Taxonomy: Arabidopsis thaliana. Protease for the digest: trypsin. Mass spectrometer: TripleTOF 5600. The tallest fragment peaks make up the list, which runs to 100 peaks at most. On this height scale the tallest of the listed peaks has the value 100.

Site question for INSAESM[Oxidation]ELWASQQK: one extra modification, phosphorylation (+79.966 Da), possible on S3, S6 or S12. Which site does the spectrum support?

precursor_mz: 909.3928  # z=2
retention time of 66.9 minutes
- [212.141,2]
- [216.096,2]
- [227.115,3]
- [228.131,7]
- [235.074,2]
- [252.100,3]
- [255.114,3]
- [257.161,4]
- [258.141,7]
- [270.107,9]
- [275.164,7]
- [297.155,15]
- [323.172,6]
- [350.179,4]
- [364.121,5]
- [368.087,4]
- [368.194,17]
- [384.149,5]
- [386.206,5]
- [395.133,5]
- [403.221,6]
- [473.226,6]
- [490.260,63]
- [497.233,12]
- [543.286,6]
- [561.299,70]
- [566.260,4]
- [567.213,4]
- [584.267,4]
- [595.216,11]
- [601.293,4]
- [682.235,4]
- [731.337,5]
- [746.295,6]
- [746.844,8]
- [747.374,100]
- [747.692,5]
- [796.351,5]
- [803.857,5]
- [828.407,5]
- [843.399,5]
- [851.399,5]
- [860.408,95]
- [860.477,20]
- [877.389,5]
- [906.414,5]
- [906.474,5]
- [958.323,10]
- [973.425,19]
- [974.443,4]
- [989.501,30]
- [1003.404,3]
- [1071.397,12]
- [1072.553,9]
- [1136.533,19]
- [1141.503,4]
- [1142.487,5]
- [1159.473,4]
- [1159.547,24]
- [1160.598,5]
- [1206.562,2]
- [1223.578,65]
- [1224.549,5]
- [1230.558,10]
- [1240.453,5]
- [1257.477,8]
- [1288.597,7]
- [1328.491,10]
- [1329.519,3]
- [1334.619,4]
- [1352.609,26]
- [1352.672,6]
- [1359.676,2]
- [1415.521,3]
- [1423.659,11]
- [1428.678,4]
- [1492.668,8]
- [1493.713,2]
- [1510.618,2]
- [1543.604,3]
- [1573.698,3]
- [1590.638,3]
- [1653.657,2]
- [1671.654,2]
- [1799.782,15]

Ion(s) y10 at 1223.578, y11 at 1352.609 and y12 at 1423.659: match for S3, no match for S6. When tested against y5 at 561.299, y6 at 747.374 and y10 at 1223.578, the placement at S3 holds and the placement at S12 does not. S3 bears the modification, and the peptide is INS[Phospho]AESM[Oxidation]ELWASQQK.

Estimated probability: 99%
Interpreted peaks: y6 747.374, parent-H3PO4²⁺ 860.408, y5 561.299, y10 1223.578, y4 490.260, y8 989.501, y11 1352.609, y7 860.477, b9-H3PO4 973.425, y9 1136.533, b4-H3PO4 368.194, b3-H3PO4 297.155, b9 1071.397, b5-H3PO4 497.233, y12 1423.659, b5 595.216, b11-H3PO4 1230.558, b8 958.323, y13-H3PO4 1492.668, b10 1257.477, y13-H3PO4²⁺ 746.844, y2-NH3 258.141, b2 228.131, y4-NH3 473.226, y5-H2O 543.286, b10-NH3 1240.453, y3-NH3 386.206, b3 395.133, y14-H3PO4²⁺ 803.857, parent-CH4SO²⁺ 877.389, a5 567.213, b6-H3PO4 584.267, b6 682.235, y11-H2O 1334.619, y2-H2O 257.161, y13 1590.638, b14-H3PO4 1573.698, b13 1543.604, b14-H2O 1653.657, int(SQ) 216.096, int(SM[Oxidation]) 235.074, b14 1671.654, y10-NH3 1206.562